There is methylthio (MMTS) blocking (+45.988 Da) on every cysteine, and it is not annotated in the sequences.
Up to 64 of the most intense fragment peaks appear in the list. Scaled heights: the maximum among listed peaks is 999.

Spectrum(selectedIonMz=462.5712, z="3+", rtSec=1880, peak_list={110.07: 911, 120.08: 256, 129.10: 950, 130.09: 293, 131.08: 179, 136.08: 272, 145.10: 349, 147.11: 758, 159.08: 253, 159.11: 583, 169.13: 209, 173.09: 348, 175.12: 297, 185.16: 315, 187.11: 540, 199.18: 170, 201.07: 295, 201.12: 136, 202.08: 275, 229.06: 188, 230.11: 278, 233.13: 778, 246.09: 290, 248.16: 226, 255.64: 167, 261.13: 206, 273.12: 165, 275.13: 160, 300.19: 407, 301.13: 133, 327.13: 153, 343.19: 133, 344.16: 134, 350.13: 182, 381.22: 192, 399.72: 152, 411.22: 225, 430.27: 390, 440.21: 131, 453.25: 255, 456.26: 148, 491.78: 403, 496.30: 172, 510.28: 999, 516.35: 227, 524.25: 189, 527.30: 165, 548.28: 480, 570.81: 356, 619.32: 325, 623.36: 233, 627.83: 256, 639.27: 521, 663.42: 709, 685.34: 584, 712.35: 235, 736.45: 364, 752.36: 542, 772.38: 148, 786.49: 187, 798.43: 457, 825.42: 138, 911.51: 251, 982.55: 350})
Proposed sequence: MNSAALIHHYTK 99%
Mods: none; Share of listed intensity explained: 41%
Marked peaks: 147.11 is y1, 248.16 is y2, 411.22 is y3, 548.28 is y4, 685.34 is y5, 798.43 is y6, 399.72 is y6^2, 911.51 is y7, 456.26 is y7^2, 982.55 is y8, 491.78 is y8^2, 527.30 is y9^2, 570.81 is y10^2, 627.83 is y11^2, 246.09 is b2, 129.10 is y1-H2O, 130.09 is y1-NH3, 619.32 is y11-NH3^2, 229.06 is b2-NH3, 230.11 is internal SAA, 273.12 is internal NSA, 344.16 is internal NSAA, 110.07 is imm H, 136.08 is imm Y

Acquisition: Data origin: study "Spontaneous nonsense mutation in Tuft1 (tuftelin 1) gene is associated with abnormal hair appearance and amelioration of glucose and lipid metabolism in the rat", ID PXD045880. Organism: Rattus norvegicus. The study asks how a spontaneous nonsense mutation in the Tuft1 gene, found in the BXH6 recombinant inbred rat strain, affects glucose and lipid metabolism. Liver proteomes of four wild-type and four Tuft1 mutant BXH6 rats were compared by label-free DDA proteomics. The sample: strain: BXH6 recombinant inbred; material: liver; genotype: wild type. Digestion protease: trypsin. MS/MS on Orbitrap Exploris 480, fragmentation by HCD.